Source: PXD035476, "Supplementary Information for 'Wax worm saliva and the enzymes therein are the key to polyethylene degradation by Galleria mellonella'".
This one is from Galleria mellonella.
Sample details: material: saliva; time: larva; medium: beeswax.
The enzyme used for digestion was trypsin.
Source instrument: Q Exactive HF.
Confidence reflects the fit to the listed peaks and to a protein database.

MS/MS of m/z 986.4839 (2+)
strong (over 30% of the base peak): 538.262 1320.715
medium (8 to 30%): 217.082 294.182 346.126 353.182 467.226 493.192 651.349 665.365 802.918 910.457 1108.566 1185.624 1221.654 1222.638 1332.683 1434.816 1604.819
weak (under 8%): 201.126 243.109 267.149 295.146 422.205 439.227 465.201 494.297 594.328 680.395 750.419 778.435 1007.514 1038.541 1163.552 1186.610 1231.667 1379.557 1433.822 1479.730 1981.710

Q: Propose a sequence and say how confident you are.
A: SEEFFFFKDDSVSLFK
Confidence: strong

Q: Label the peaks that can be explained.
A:
217.082: b(2)
294.182: y(2)
346.126: b(3)
465.201: a(4)
493.192: b(4)
494.297: y(4)
538.262: internal-FFKD
680.395: y(6)
910.457: y(8)
1038.541: y(9)
1185.624: y(10)
1332.683: y(11)
1379.557: b(11)
1479.730: y(12)

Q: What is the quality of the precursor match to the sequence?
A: Calculation gives m/z 986.4724, hence an error of +11.7 ppm.

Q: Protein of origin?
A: Arylphorin (LOC113516268, Q24995), residues 573 to 588.

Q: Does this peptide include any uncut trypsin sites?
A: 1 in total, after K8.